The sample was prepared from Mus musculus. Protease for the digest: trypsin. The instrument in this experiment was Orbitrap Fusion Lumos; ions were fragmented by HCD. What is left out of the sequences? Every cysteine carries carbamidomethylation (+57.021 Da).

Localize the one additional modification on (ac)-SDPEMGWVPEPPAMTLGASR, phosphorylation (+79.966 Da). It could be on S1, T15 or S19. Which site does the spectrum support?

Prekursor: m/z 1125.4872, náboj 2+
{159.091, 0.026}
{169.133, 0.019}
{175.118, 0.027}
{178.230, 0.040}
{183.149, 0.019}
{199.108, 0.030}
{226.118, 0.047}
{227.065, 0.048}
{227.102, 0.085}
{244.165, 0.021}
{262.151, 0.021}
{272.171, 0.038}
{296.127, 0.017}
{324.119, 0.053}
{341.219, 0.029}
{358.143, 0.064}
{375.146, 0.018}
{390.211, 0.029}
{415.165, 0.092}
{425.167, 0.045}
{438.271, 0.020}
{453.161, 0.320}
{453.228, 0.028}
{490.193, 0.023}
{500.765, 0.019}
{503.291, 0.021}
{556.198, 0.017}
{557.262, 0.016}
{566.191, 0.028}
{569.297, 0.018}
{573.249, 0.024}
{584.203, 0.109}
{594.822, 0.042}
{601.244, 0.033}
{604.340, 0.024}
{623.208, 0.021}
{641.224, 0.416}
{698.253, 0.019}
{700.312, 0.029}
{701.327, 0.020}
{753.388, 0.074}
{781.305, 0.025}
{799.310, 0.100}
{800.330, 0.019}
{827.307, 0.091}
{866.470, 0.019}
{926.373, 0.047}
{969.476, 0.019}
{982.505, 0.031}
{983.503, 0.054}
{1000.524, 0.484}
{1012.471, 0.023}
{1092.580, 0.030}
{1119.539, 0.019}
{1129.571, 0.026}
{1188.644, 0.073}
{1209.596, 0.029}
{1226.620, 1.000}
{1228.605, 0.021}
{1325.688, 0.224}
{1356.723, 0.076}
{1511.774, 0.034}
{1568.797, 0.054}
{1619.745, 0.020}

It is on S1, making the peptide (ac)-S(ph)DPEMGWVPEPPAMTLGASR. A fit to y10 at 1000.524, y12 at 1226.620 and y13 at 1325.688 is obtained with S1 and not with T15. y10 at 1000.524, y12 at 1226.620 and y13 at 1325.688: consistent with S1, not with S19.

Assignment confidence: 99%
Fragment ions: {"159.091": "imm(W)", "175.118": "y1", "199.108": "int PE-28", "227.065": "b2-98", "227.102": "int PE", "262.151": "y2", "324.119": "b3-98", "358.143": "int PEM", "375.146": "int MGW", "390.211": "y4", "415.165": "int PEMG", "453.161": "b4-98", "500.765": "y10^2", "503.291": "y5", "584.203": "b5-98", "601.244": "int PEMGW", "604.340": "y6", "641.224": "b6-98", "700.312": "int PEMGWV", "827.307": "b7-98", "926.373": "b8-98", "982.505": "y10-18", "983.503": "y10-17", "1000.524": "y10", "1012.471": "y19-17^2", "1129.571": "y11", "1209.596": "y12-17", "1226.620": "y12", "1325.688": "y13", "1511.774": "y14", "1568.797": "y15"}